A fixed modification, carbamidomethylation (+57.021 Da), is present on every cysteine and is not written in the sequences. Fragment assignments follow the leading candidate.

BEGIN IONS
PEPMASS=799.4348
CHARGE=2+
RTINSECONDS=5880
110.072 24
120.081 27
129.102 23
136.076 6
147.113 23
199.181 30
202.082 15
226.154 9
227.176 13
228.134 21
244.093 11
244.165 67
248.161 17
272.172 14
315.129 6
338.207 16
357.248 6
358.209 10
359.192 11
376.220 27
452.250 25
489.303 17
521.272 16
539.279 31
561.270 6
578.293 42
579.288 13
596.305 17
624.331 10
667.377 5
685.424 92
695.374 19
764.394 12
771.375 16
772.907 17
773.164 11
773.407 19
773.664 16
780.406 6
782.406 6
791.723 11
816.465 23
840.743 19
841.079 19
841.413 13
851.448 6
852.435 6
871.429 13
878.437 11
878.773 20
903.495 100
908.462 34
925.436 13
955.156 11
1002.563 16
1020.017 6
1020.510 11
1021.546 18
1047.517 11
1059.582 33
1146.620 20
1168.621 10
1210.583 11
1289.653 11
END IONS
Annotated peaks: y1 +K = 147.113, y2 +T = 248.161, y3 +Q = 376.220, y4 +I = 489.303, y6 +PV = 685.424, y7 +M = 816.465, y8 +S = 903.495, y9 +V = 1002.563, y10 +G = 1059.582, y11 +S = 1146.620, b3 +[Gln->pyro-Glu]-QLL = 338.207, b4 +N = 452.250, b5 +S = 539.279, b6 +G = 596.305, b7 +V = 695.374, b8 +S = 782.406, y1-H2O = 129.102, y3-H2O = 358.209, y3-NH3 = 359.192, b5-H2O = 521.272, b6-H2O = 578.293, b8-H2O = 764.394, a7 = 667.377, int. LL-CO = 199.181, int. NS = 202.082, int. LL = 227.176, int. LN = 228.134
Rank 1: [Gln->pyro-Glu]-QLLNSGVSMPVIQTK, very high
Calculated mass: 1596.8545 Da | Precursor mass error: +0.3 ppm | Matched intensity: 56% | Bonds covered: 11 of 14 | Protein: Nucleolus and neural progenitor protein (NEPRO, Q6NW34) | Protein positions: 505-519 | Order taken from the database: Q1-L3, P10-V11

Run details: Biological source: Homo sapiens. Sample details: strain: U2OS; treatment: hydroxyurea; time: 24 h; extract: His10-SUMO-2 conjugate purification (denaturing). The peptides result from digestion with trypsin. Fragmentation by HCD.